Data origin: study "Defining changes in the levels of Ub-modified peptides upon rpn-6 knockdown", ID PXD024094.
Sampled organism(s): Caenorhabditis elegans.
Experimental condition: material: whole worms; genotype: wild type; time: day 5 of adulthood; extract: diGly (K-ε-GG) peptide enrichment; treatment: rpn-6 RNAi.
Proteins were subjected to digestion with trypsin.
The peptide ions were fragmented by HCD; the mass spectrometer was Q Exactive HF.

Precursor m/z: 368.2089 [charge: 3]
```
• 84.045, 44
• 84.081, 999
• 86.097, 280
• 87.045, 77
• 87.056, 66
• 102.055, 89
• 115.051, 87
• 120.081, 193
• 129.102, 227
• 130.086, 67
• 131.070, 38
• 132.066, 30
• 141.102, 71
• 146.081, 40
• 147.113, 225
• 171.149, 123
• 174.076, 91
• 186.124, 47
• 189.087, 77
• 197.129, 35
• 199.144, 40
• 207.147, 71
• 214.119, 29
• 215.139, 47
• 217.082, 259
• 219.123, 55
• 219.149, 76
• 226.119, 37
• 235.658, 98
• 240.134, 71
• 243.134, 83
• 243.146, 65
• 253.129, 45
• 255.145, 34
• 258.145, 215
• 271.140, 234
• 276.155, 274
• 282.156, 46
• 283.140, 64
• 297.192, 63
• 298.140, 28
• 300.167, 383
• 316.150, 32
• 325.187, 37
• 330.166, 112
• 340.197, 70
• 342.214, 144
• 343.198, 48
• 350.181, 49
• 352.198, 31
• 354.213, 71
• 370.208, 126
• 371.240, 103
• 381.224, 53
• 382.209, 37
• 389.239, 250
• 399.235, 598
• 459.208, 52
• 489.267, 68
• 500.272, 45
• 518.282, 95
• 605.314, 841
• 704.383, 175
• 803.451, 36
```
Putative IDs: {"GK[+114.0429]VVSEIEK": "99%"}
Modified residues: a diglycine remnant of ubiquitin on K2
Elemental formula: C47H83N13O17
Calculated monoisotopic mass: 1101.6030 Da
Mass error: +1.7 ppm
Intensity explained: 74%
Bond coverage: 7 of 8
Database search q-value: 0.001
Protein: Small ribosomal subunit protein eS7 (rps-7, Q23312)
Location: 13-21
Observed mass: 1101.605 Da
Peptide ends: one end was not made by the enzyme
Interpreted peaks:
147.113	y1
276.155	y2
389.239	y3
518.282	y4
605.314	y5
704.383	y6
803.451	y7
300.167	b2
399.235	b3
129.102	y1-H2O
130.086	y1-NH3
258.145	y2-H2O
500.272	y4-H2O
282.156	b2-H2O
283.140	b2-NH3
381.224	b3-H2O
382.209	b3-NH3
371.240	a3
171.149	internal VV-CO
189.087	internal SE-CO
199.144	internal VV
215.139	internal EI-CO
217.082	internal SE
243.134	internal EI
298.140	internal VSE-H2O
316.150	internal VSE
330.166	internal SEI
342.214	internal K[+114.0429]V
459.208	internal SEIE
84.045	imm. E-H2O
84.081	imm. K-NH3
86.097	imm. L/I
102.055	imm. E